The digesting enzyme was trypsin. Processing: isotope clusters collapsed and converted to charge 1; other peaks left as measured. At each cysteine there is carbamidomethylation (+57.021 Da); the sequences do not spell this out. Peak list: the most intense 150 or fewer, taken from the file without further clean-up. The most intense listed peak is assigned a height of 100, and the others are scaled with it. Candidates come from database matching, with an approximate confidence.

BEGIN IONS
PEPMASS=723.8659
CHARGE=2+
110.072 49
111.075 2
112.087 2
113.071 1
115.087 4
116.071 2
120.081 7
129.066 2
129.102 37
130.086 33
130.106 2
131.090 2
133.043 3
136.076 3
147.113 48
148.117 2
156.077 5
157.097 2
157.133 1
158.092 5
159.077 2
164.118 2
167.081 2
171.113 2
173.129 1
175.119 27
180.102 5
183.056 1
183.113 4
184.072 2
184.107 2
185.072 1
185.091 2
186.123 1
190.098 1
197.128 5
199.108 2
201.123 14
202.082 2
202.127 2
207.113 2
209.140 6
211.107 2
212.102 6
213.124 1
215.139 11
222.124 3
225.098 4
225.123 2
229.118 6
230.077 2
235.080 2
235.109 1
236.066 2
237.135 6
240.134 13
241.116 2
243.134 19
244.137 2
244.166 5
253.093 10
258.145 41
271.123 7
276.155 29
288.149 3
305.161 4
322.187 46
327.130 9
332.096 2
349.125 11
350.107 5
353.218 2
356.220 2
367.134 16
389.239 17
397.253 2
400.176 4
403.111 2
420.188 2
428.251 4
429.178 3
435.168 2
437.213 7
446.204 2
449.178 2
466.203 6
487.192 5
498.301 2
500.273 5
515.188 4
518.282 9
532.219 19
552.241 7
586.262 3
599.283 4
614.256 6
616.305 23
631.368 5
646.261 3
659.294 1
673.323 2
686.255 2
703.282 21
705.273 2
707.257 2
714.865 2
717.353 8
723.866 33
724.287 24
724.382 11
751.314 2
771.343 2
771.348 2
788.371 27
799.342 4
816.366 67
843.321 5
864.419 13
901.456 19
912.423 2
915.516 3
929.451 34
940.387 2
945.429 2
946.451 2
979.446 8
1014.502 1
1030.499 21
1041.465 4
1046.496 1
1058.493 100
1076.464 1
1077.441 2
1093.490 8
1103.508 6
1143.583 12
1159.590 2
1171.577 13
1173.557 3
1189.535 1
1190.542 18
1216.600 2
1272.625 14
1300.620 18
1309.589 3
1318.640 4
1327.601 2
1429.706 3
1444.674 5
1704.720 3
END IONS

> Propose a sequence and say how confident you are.
MREDNGIIEIEK (prob. 99%)

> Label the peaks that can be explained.
  1058.493 b9
  816.366 b7
  147.113 y1
  258.145 y2-H2O
  129.102 y1-H2O
  929.451 b8
  723.866 p++
  130.086 y1-NH3
  276.155 y2
  788.371 a7
  1030.499 a9
  703.282 b6
  901.456 a8
  532.219 b4
  243.134 int IE
  1300.620 b11
  389.239 y3
  1272.625 a11
  1171.577 b10
  1143.583 a10
  215.139 int IE-CO
  518.282 y4
  271.123 b2-NH3
  631.368 y5
  500.273 y4-H2O
  515.188 b4-NH3
  799.342 b7-NH3
  1041.465 b9-NH3
  400.176 b7-NH3++
  288.149 b2
  646.261 b5
  915.516 y8
  112.087 immonium R-NH3
  148.117 y1 M+1
  171.113 int GI
  912.423 b8-NH3
  130.106 y1-H2O M+1
  244.137 int IE M+1
  225.123 int IE-H2O
  686.255 b6-NH3
  230.077 int DN
  1159.590 y10
  202.082 int DN-CO
  714.865 p-H2O++
  131.090 y1-NH3 M+1
  356.220 int IIE